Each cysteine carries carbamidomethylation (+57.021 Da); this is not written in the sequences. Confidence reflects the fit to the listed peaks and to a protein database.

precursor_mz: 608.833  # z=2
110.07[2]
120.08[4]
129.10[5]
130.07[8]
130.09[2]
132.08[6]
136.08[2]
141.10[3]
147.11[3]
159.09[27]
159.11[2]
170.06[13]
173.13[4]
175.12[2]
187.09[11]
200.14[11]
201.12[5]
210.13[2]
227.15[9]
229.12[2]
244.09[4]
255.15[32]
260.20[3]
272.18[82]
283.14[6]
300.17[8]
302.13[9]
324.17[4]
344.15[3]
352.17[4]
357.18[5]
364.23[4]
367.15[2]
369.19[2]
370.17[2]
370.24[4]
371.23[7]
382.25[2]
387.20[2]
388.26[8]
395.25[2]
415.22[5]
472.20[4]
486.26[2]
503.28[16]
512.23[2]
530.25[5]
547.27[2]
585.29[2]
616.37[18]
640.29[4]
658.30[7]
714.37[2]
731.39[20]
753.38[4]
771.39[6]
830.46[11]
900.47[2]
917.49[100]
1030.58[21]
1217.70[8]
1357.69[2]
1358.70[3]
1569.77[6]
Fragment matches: 129.10 y1-H2O, 130.09 y1-NH3, 147.11 y1, 159.09 imm(W), 173.13 int IS-CO, 201.12 int IS, 229.12 int DI, 244.09 int DQ, 260.20 y2, 272.18 a2, 300.17 b2, 302.13 int SVD, 344.15 int DID, 357.18 int IDQ, 369.19 b3-H2O, 370.24 y3-H2O, 371.23 y3-NH3, 387.20 b3, 388.26 y3, 415.22 int ISVD, 472.20 int DIDQ, 486.26 y4-NH3, 503.28 y4, 616.37 y5, 731.39 y6, 830.46 y7, 900.47 y8-NH3, 917.49 y8, 1030.58 y9
Interpretation: WISVDIDQLK - 99%
Calculated monoisotopic mass: 1215.6499 Da | Share of listed intensity explained: 67% | Bonds covered: 9 of 9 | Neutral mass: 1215.651 Da | Residues whose order the peaks leave open: none

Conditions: Digestion protease: trypsin. Tandem mass spectra were obtained on Orbitrap Exploris 480.